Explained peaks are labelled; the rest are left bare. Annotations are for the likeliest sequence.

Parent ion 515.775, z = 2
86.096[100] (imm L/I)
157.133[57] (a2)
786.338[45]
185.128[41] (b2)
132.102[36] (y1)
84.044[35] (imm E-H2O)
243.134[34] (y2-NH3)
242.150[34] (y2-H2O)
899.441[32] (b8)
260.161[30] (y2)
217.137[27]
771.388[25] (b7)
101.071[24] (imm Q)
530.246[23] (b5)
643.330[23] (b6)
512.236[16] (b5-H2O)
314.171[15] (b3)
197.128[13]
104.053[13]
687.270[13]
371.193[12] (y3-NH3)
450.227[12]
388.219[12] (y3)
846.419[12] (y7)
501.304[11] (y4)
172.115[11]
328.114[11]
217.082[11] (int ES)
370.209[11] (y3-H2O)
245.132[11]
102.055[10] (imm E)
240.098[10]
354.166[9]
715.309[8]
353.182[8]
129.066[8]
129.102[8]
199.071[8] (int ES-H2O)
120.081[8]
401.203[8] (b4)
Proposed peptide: ALESELQQL
Posterior probability: 99%
Elemental formula: C44H75N11O17
Theoretical neutral mass: 1029.5342 Da
Matched intensity: 74%
Cleavages seen: 7 of 8
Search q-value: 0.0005

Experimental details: Sample species: Homo sapiens. The study characterises the HLA class I immunopeptidome of an Ewing sarcoma cell line expressing HLA-A*02:01 to find presented epitopes of the tumour-associated antigen LOXHD1. Cells were analysed before and after interferon gamma exposure, and the eluted peptides were fractionated into pools before LC-MS. Sample details: run type: fraction series; strain: SK-N-MC expressing HLA-A*02:01; material: cells; health: Ewing sarcoma; treatment: interferon gamma; dose: 100 IU/mL; time: 24 h; extract: HLA class I peptides (bb7.2 immunoprecipitation); fraction: 1. Which protease was used? None; the peptides were measured undigested. Mass spectrometer Orbitrap Fusion, fragmentation HCD.